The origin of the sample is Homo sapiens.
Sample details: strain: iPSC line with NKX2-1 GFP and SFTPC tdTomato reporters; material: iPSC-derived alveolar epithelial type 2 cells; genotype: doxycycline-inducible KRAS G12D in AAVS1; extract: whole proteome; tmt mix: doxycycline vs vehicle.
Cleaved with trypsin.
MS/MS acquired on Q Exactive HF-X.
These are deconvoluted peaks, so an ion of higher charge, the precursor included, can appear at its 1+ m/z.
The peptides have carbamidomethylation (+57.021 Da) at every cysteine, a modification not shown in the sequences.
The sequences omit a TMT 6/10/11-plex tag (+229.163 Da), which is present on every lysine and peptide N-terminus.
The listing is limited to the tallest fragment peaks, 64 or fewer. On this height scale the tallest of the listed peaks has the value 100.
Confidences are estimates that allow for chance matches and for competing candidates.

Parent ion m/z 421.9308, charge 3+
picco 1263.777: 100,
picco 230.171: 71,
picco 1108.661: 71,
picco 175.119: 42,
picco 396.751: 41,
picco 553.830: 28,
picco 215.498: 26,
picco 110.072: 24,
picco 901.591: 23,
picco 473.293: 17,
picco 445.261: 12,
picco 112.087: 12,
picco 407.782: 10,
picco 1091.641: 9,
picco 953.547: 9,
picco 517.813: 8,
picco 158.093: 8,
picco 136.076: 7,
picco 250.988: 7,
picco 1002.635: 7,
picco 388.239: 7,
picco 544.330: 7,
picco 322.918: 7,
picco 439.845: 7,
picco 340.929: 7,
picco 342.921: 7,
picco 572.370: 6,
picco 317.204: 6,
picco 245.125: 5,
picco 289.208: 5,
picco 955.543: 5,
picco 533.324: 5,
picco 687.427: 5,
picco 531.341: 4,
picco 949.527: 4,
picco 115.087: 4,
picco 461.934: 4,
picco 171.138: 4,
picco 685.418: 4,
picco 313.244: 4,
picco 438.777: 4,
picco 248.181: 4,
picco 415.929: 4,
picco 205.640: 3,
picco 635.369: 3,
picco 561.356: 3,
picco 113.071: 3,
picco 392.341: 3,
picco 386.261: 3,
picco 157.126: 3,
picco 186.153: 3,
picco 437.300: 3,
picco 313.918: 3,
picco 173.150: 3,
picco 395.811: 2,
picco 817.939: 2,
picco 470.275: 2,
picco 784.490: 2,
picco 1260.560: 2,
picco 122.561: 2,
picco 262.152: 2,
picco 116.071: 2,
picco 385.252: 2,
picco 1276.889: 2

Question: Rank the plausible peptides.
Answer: SAGVKTSR
Posterior probability: 99%

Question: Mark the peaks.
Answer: p at 1263.777 | tag ion at 230.171 | y1 at 175.119 | b5 at 901.591 | b3 at 445.261 | immonium R-NH3 at 112.087 | y1-NH3 at 158.093 | b6 at 1002.635 | b2 at 388.239 | b4 at 544.330 | b1 at 317.204 | y2-NH3 at 245.125 | a1 at 289.208 | y6²⁺ at 438.777 | p-H2O³⁺ at 415.929 | y2 at 262.152

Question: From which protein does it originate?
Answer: Ubiquitin carboxyl-terminal hydrolase 13 (USP13, Q92995), residues 566 to 573.

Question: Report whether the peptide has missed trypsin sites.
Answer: Yes, 1: after K5.